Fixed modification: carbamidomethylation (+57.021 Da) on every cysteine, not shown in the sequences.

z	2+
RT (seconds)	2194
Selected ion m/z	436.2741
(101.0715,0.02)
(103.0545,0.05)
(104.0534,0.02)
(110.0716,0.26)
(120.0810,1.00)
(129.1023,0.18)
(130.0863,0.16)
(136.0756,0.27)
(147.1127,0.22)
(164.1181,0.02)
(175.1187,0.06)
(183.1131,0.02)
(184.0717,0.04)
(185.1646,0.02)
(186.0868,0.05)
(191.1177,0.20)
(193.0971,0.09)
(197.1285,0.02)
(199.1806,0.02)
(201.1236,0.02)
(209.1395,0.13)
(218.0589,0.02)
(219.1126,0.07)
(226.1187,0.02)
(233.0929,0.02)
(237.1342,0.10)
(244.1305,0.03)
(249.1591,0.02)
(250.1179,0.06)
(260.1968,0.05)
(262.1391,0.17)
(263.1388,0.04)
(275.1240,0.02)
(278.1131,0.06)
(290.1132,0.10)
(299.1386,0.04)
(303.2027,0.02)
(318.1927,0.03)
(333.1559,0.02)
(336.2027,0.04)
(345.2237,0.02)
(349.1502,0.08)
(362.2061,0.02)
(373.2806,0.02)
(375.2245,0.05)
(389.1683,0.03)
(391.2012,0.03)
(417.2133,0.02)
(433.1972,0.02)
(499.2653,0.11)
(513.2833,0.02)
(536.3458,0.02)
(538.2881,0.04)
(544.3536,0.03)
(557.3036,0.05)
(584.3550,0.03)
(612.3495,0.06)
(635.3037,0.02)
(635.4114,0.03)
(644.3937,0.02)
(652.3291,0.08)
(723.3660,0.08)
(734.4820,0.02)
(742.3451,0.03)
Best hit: HVVYILK
Confidence in the match: 50%
Alternatives: HVVYLLK (confidence 50%)
Leucine and isoleucine cannot be told apart here.
Annotated peaks for the leading candidate: imm(Y) = 136.08 | imm(H) = 110.07 | y_1 = 147.11 | y_1-H2O = 129.10 | y_1-NH3 = 130.09 | a_2 = 209.14 | b_4 = 499.27 | b_2 = 237.13 | b_5 = 612.35 | y_2 = 260.20 | b_3 = 336.20 | y_5 = 635.41 | b_3-H2O = 318.19 | a_5 = 584.36 | y_6 = 734.48 | int. VVY = 362.21 | y_3 = 373.28 | y_4 = 536.35
Probable second peptide in the scan: FANYIDK (2+), giving b_2 = 219.11 | y_2 = 262.14 | b_3 = 333.16 | y_3 = 375.22 | y_4 = 538.29 | y_5 = 652.33 | y_6 = 723.37

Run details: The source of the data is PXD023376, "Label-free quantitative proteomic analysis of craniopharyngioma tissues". Biological source: Homo sapiens. Conditions of this sample: material: tumor tissue; clinical group: adamantinomatous craniopharyngioma. The digesting enzyme was trypsin. Acquisition: HCD on Q Exactive Plus.